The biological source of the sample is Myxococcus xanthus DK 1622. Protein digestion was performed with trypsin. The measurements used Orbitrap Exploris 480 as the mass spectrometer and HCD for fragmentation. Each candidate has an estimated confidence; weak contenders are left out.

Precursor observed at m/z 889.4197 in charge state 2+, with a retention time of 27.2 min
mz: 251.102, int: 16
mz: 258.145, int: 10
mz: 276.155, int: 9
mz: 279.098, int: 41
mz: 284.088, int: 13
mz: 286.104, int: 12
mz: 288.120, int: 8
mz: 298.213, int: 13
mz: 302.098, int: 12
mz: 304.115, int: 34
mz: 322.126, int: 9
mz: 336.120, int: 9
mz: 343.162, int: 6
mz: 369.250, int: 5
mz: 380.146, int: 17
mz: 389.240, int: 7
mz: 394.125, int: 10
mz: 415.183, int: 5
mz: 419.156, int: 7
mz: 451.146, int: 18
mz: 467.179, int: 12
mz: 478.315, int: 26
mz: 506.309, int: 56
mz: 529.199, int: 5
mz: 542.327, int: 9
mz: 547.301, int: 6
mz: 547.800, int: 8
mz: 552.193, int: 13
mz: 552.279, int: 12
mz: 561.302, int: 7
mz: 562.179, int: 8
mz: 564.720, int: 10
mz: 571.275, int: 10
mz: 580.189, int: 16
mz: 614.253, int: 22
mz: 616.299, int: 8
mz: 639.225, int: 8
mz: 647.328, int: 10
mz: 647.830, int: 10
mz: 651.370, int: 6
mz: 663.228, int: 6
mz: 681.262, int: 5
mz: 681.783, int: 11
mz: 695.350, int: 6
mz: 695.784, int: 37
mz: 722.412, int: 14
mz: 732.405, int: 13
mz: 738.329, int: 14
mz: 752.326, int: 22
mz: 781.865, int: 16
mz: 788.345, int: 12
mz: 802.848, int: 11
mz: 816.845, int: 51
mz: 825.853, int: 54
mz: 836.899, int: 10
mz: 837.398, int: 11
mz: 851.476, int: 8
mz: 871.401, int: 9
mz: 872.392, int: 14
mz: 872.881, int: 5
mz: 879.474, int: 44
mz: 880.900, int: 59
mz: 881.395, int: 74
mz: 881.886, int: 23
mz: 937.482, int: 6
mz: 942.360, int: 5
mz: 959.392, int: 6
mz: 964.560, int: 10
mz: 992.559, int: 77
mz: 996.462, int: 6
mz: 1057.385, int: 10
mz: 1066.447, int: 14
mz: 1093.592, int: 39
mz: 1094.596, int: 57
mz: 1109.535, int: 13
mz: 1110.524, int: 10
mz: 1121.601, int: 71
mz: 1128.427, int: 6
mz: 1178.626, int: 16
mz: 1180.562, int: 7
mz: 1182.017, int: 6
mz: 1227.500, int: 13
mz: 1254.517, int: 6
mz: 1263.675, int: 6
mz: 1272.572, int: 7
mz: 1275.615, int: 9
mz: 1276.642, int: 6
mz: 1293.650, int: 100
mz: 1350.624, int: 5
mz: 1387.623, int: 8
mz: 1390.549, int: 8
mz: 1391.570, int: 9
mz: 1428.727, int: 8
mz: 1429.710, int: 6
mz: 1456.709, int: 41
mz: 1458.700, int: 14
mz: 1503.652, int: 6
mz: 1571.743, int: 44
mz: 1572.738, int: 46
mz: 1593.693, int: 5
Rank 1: AILAHPEFIEGDYDTS - 99%
PTMs: none; Calculated mass: 1776.8206 Da; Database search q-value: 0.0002; Source protein: Propionyl-CoA carboxylase, alpha subunit (pccA, Q1DDA2); Position in protein: 425-440; Taxon: Myxococcus xanthus; Neutral mass: 1776.825 Da; Termini: one end was not made by the enzyme
Ion assignments:
284.088	EGD-18 internal
298.213	b3
302.098	EGD internal
304.115	y3-18
322.126	y3
336.120	GDY internal
369.250	b4
380.146	YDT internal
394.125	DYD internal
415.183	IEGD internal
451.146	GDYD internal
467.179	y4-18
478.315	a5
506.309	b5
561.302	b10^2+
616.299	PEFIE internal
639.225	y6-18
647.328	b12^2+
647.830	b12^2+ isotope
732.405	b7
788.345	y14-18^2+
836.899	b15^2+
837.398	b15^2+ isotope
851.476	a8
879.474	b8
880.900	parent-17^2+
881.395	parent-17^2+ isotope
964.560	a9
992.559	b9
1121.601	b10
1178.626	b11
1254.517	y11-18
1293.650	b12
1391.570	y12-18
1428.727	a13
1456.709	b13
1571.743	b14
1572.738	b14 isotope